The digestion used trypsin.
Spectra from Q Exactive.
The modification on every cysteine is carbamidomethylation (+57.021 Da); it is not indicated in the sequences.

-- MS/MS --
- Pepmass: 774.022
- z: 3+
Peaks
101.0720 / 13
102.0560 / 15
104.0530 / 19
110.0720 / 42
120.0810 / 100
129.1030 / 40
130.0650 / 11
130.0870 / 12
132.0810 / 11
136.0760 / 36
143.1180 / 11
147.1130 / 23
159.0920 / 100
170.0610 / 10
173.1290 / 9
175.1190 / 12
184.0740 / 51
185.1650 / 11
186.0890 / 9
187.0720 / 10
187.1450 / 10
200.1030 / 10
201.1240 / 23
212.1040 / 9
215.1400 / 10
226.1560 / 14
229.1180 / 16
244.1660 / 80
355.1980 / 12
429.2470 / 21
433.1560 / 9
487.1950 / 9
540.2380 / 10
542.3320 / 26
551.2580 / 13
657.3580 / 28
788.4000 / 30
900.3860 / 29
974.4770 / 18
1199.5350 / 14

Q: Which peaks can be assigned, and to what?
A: y1 147.1130, y2 244.1660, y4 429.2470, y5 542.3320, y6 657.3580, y7 788.4000, y8 974.4770, b5 551.2580, b8 900.3860, b11 1199.5350, y1-H2O 129.1030, y1-NH3 130.0870, y2-H2O 226.1560, y3-NH3 355.1980, int GQ 186.0890, int EG 187.0720, int DL-CO 201.1240, int DL 229.1180, int WMD 433.1560, int HSFD 487.1950, Imm-Q 101.0720, Imm-E 102.0560, Imm-M 104.0530, Imm-H 110.0720, Imm-F 120.0810, Imm-W 159.0920

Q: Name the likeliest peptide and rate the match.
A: DGQLHSFDLEGFWMDIGQPK - 90%

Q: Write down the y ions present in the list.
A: y1, y2, y4, y5, y6, y7 and y8.